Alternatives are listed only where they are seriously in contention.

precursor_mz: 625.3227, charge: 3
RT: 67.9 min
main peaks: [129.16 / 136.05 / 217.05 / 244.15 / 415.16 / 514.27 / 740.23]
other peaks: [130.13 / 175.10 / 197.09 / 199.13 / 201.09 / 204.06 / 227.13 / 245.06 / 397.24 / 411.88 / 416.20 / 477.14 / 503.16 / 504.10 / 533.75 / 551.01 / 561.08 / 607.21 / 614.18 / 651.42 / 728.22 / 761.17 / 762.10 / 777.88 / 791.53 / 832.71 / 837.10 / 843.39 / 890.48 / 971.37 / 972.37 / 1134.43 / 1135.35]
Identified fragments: 204.06 (y2); 415.16 (y4); 514.27 (y5); 761.17 (b7); 971.37 (b9); 1134.43 (b10); 129.16 (y1-H2O); 397.24 (y4-H2O); 477.14 (b9-H2O++); 217.05 (a2); 136.05 (imm Y); 416.20 (y4 13C); 972.37 (b9 13C); 1135.35 (b10 13C)
Likeliest peptide: DEEDKSGPIYIIVPNGK (prob. 0.90)
Monoisotopic mass: 1872.9469 Da | Share of listed intensity explained: 52% | Cleavages seen: 6 of 16 | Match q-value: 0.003 | Neutral mass: 1872.946 Da

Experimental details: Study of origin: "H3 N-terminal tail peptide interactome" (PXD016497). organism=Xenopus laevis. Sample conditions: material: egg extract; extract: biotinylated H3.3 N-terminal tail peptide pull-down, streptavidin beads. Enzymatic digestion was performed using trypsin. Instrument: Orbitrap Fusion, HCD. Fragment tolerance: 0.5 m/z.